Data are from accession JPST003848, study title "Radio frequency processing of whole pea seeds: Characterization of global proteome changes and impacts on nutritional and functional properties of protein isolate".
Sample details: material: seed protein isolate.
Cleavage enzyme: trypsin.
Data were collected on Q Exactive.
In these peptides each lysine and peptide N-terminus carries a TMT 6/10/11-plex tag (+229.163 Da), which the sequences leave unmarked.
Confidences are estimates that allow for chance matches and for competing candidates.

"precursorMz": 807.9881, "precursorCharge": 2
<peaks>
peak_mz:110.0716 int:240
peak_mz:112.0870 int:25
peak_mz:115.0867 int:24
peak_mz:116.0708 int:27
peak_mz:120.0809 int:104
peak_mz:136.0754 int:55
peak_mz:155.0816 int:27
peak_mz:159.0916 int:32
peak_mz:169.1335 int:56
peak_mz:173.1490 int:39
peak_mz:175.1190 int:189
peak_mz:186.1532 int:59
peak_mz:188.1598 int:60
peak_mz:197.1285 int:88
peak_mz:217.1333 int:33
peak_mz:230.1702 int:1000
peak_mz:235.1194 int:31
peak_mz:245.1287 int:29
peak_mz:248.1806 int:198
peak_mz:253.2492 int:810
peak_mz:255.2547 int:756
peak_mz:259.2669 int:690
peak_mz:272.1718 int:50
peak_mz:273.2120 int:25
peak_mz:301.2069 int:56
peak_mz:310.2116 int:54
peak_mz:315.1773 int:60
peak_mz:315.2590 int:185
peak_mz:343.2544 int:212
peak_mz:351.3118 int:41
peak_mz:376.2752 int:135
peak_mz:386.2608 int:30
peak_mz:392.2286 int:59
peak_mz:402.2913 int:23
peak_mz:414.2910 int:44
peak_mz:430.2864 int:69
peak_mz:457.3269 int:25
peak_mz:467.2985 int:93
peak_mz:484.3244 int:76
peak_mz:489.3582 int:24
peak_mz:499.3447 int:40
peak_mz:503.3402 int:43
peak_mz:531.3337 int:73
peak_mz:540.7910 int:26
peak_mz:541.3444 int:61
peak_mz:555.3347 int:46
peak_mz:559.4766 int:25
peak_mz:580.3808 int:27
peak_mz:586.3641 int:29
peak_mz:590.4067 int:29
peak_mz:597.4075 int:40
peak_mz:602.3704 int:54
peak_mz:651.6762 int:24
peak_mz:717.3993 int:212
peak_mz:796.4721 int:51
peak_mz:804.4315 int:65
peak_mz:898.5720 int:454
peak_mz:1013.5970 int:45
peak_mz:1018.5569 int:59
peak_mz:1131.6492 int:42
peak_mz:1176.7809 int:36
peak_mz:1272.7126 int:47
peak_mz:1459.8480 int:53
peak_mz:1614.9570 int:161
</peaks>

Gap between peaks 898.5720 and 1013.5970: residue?
A difference of 115.0250 is observed; it matches asparagine (N) with deamidation, residue mass 115.0269.

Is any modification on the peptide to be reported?
Yes. To be listed: deamidation on N5.

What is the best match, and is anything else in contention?
* ISTAN[Deamidated]SLTLPVLR [almost certain, 99%]

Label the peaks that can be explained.
R-NH3 immonium 112.0870, y1+ 175.1190, intact tag 230.1702, internal-LPV 310.2116, a1+ 315.2590, b1+ 343.2544, a2+ 402.2913, b2+ 430.2864, y4-NH3+ 467.2985, y4+ 484.3244, a3+ 503.3402, b3+ 531.3337, y5-NH3+ 580.3808, y5+ 597.4075, b4+ 602.3704, b5+ 717.3993, b6+ 804.4315, y8+ 898.5720, y9+ 1013.5970, b8+ 1018.5569, b9+ 1131.6492, y12+ 1272.7126, prec+ 1614.9570